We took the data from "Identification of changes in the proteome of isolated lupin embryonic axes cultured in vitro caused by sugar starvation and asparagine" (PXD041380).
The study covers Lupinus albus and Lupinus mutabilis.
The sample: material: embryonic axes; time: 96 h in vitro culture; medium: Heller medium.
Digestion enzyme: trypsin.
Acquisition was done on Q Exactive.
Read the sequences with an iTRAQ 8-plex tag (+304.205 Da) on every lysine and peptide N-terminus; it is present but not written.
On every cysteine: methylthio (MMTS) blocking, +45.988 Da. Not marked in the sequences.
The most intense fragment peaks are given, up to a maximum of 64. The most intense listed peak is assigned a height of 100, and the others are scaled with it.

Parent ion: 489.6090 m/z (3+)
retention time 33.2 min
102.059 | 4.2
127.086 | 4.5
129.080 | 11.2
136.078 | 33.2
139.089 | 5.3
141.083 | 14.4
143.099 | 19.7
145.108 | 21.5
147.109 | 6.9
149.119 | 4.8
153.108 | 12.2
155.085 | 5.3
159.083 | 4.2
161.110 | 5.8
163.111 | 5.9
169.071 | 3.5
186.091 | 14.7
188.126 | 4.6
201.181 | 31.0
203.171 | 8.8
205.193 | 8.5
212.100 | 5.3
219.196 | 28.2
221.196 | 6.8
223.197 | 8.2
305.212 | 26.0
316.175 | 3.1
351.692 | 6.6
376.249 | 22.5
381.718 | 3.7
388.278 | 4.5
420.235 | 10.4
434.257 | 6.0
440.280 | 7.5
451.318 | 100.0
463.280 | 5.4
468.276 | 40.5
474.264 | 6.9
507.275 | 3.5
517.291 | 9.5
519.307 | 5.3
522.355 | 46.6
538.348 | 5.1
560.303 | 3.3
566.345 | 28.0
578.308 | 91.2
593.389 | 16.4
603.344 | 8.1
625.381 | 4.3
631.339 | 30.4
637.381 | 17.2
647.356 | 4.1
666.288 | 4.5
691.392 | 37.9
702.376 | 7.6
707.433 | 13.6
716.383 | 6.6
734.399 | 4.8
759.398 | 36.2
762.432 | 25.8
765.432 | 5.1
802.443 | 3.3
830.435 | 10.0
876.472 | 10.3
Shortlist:
- YYAGAADK (99%)
Mods: only the fixed ones | Formula: C53[13C]14H103N15[15N]2O19 | Theoretical neutral mass: 1465.8027 Da | Error: +1.7 ppm | Matched intensity: 40% | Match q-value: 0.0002 | Residues whose order the peaks leave open: none
Marked peaks: y1 = 451.318, y2 = 566.345, y3 = 637.381, b1 = 468.276, b2 = 631.339, b3 = 702.376, b4 = 759.398, b5 = 830.435, y4-NH3 = 691.392, a1 = 440.280, a2 = 603.344, a5 = 802.443, immonium Y = 136.078, intact tag = 305.212